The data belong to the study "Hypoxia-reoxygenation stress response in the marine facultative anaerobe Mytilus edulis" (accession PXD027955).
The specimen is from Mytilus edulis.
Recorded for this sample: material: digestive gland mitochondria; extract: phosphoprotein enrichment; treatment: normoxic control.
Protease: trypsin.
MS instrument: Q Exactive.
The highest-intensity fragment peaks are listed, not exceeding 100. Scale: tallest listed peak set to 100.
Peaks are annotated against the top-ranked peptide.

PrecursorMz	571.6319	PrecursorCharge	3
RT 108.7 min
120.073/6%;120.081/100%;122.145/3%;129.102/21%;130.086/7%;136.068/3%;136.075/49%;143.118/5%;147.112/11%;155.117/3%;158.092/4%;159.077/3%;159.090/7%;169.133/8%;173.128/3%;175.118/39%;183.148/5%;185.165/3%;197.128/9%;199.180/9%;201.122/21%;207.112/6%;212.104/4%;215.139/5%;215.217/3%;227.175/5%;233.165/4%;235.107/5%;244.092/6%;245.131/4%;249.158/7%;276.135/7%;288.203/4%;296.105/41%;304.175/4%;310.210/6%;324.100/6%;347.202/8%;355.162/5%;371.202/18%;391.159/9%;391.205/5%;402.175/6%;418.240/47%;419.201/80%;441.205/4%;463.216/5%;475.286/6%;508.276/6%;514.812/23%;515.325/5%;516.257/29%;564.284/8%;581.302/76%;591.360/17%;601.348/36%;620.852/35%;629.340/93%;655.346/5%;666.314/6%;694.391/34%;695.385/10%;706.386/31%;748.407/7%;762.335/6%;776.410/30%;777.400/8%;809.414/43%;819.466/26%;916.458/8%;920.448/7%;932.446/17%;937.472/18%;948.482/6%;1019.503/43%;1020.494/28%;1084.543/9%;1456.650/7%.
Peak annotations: 175.118 (y(1)); 347.202 (y(3)); 418.240 (y(4)); 581.302 (y(5)); 694.391 (y(6)); 809.414 (y(7)); 937.472 (y(8)); 1084.543 (y(9)); 304.175 (b(2)); 419.201 (b(3)); 516.257 (b(4)); 629.340 (b(5)); 776.410 (b(6)); 1019.503 (b(8)); 158.092 (y(1)-NH3); 564.284 (y(5)-NH3); 920.448 (y(8)-NH3); 402.175 (b(3)-NH3); 391.205 (a(3)); 601.348 (a(5)); 207.112 (int. YA-CO); 235.107 (int. YA); 244.092 (int. QD); 276.135 (int. FQ); 391.159 (int. FQD); 463.216 (int. DIYA); 120.081 (Imm-F); 136.075 (Imm-Y)
Call: RFDPLFQDIYAATR - 99%
Modified residues: none; Calculated monoisotopic mass: 1711.8682 Da; Mass error: +3.3 ppm; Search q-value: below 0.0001; From protein: IolG (MEDL_37342, A0A8S3SU72); Location: 171-184; Neutral mass: 1711.874 Da; Residues the ladder does not order: R1-F2, A12-T13